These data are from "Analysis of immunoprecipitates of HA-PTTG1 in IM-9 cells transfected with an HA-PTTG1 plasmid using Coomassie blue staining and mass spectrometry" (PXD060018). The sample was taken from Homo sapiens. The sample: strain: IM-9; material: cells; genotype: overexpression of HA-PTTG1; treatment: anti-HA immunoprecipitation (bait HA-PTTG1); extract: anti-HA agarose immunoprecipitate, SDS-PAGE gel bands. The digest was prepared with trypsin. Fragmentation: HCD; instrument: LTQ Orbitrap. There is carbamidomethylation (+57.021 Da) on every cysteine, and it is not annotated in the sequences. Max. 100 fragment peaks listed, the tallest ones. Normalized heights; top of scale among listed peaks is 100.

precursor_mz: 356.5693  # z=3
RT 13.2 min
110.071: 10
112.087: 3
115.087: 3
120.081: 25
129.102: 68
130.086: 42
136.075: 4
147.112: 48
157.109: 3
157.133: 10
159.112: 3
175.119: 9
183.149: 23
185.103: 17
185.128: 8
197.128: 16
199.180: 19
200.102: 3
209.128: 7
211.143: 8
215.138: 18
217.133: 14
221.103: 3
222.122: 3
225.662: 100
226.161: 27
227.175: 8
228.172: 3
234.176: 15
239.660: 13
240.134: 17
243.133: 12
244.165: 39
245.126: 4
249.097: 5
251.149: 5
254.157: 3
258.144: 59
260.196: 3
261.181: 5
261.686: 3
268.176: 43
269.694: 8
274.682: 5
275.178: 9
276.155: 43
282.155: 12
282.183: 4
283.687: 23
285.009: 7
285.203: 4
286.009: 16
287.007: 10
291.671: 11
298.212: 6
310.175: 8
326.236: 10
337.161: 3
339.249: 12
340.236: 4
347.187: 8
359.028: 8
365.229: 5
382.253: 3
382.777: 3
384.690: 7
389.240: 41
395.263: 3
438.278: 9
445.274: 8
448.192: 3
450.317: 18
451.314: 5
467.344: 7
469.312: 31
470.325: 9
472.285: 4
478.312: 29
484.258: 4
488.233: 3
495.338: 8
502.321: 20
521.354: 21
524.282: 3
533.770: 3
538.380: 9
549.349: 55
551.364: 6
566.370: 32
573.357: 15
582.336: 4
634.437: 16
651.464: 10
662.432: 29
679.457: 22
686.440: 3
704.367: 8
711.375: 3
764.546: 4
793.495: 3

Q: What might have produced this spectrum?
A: RPALKELLK
Probability correct: 85%
Competing matches: RPALKLELK [5%]
The order of two neighbouring residues is in doubt.

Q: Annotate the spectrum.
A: 112.087 = imm. R-NH3, 129.102 = y1-H2O, 130.086 = y1-NH3, 147.112 = y1, 226.161 = a2, 254.157 = b2, 260.196 = y2, 274.682 = b5-H2O++, 275.178 = b5-NH3++, 283.687 = b5++, 438.278 = b4, 502.321 = y4, 538.380 = a5, 549.349 = b5-NH3, 566.370 = b5

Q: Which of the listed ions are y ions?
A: y1, y2 and y4.